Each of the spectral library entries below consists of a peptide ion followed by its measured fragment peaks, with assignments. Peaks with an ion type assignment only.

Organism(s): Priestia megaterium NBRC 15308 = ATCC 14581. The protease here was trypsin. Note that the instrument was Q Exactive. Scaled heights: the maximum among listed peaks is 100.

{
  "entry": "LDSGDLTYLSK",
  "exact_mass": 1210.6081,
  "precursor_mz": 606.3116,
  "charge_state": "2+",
  "mzs": [84.081, 86.097, 101.108, 129.102, 130.086, 136.076, 145.061, 147.113, 197.129, 201.123, 203.066, 215.139, 216.137, 229.118, 234.145, 237.123, 242.077, 260.088, 265.117, 347.228, 375.117, 510.293, 611.344, 724.424, 983.503],
  "intensities": [15, 100, 1, 16, 8, 28, 2, 12, 6, 31, 3, 14, 6, 24, 14, 4, 4, 5, 3, 7, 2, 3, 7, 1, 3],
  "label": ["imm(K-NH3)", "imm(L/I)", "imm(K)", "y1-H2O", "y1-NH3", "imm(Y)", "int. SG", "y1", "int. LT-H2O", "a2", "int. DS", "int. LT", "y2-H2O", "b2", "y2", "int. TY-CO", "int. DSG-H2O", "int. DSG", "int. TY", "y3", "int. DSGD", "y4", "y5", "y6", "y9"]
}
Chance of being right: 99%

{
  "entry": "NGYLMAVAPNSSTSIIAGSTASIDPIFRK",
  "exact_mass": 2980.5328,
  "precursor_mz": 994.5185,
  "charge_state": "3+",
  "mzs": [212.103, 245.131, 281.124, 299.135, 302.153, 316.166, 317.124, 318.107, 335.135, 386.168, 431.190, 448.218, 450.282, 514.314, 562.232, 633.275, 643.397, 660.419, 732.344, 775.452, 975.561, 1046.600, 1147.645, 1291.700, 1362.739, 1475.821, 1588.912, 1776.991, 2162.146, 2233.183, 2332.244],
  "intensities": [6, 2, 3, 10, 3, 3, 3, 6, 36, 2, 5, 4, 2, 4, 3, 8, 5, 100, 2, 4, 5, 4, 5, 22, 24, 21, 4, 3, 14, 6, 2],
  "label": ["int. PN", "int. LM", "int. PNS-H2O", "int. PNS", "int. MAV", "int. LMA", "b3-H2O", "b3-NH3", "b3", "int. PNSS", "b4-NH3", "b4", "y3", "int. PIFR", "b5-NH3", "b6-NH3", "y5-NH3", "y5", "b7-NH3", "y6", "y8", "y9", "y10", "y12", "y13", "y14", "y15", "y17", "y21", "y22", "y23"]
}
Chance of being right: 99%

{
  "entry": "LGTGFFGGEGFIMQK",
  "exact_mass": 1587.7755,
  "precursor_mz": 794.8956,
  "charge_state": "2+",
  "mzs": [120.081, 129.102, 130.086, 141.066, 147.113, 159.076, 171.113, 177.102, 187.070, 198.087, 205.097, 216.099, 244.092, 245.133, 257.160, 258.144, 260.106, 275.171, 318.180, 363.165, 406.211, 458.238, 476.251, 519.295, 723.383, 966.468],
  "intensities": [100, 30, 17, 10, 20, 16, 12, 10, 9, 11, 14, 7, 7, 3, 12, 29, 18, 12, 10, 7, 46, 8, 5, 11, 11, 32],
  "label": ["imm(F)", "y1-H2O", "y1-NH3", "int. GT-H2O", "y1", "int. GT", "b2", "int. GF-CO", "int. GE", "int. GTG-H2O", "int. GF", "int. GTG", "int. GGE", "int. IM", "y2-H2O", "y2-NH3", "int. MQ", "y2", "int. GFI", "int. GTGF", "y3", "b5-H2O", "b5", "y4", "y6", "y9"]
}
Chance of being right: 99%

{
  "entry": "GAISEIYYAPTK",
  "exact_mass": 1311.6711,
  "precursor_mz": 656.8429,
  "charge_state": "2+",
  "mzs": [101.071, 102.055, 129.066, 129.102, 130.086, 136.076, 147.113, 230.149, 242.149, 248.160, 311.171, 327.203, 345.213, 398.238, 416.251, 440.213, 579.313, 742.372, 855.458, 1071.542],
  "intensities": [24, 9, 14, 50, 26, 67, 47, 8, 20, 20, 11, 16, 100, 9, 40, 13, 14, 26, 8, 7],
  "label": ["a2", "imm(E)", "b2", "y1-H2O", "y1-NH3", "imm(Y)", "y1", "y2-H2O", "b3", "y2", "b4-H2O", "y3-H2O", "y3", "y4-H2O", "y4", "b5-H2O", "y5", "y6", "y7", "y9"]
}
Chance of being right: 99%

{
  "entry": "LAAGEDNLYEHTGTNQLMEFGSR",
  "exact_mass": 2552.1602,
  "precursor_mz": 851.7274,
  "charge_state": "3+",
  "mzs": [175.119, 185.128, 187.072, 230.077, 239.114, 245.076, 258.107, 261.089, 293.115, 319.171, 341.107, 359.118, 373.135, 449.216, 466.240, 595.284, 726.326, 730.339, 839.405, 885.406, 950.436, 967.467, 1081.504, 1239.576, 1340.613, 1477.692, 1606.723, 1769.789],
  "intensities": [23, 90, 16, 25, 11, 14, 12, 7, 6, 23, 7, 6, 8, 11, 93, 53, 97, 28, 58, 9, 9, 14, 28, 100, 77, 48, 25, 17],
  "label": ["y1", "b2", "int. GE", "int. DN", "int. HT", "int. ED", "int. AGE", "int. ME", "int. YE", "y3", "int. EDN-H2O", "int. EDN", "int. AGED", "y4-NH3", "y4", "y5", "y6", "y13-H2O++", "y7", "y15++", "y8-NH3", "y8", "y9", "y11", "y12", "y13", "y14", "y15"]
}
Chance of being right: 99%

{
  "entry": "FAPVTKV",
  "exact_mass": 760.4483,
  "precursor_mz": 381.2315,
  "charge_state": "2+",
  "mzs": [84.081, 118.086, 120.081, 191.118, 219.112, 246.181, 263.664, 272.178, 298.176, 347.228, 426.269, 446.297, 543.348],
  "intensities": [50, 7, 100, 52, 12, 11, 8, 41, 10, 21, 5, 10, 10],
  "label": ["imm(K-NH3)", "y1", "imm(F)", "a2", "b2", "y2", "y5-NH3++", "y5++", "int. PVT", "y3", "int. PVTK", "y4", "y5"]
}
Chance of being right: 99%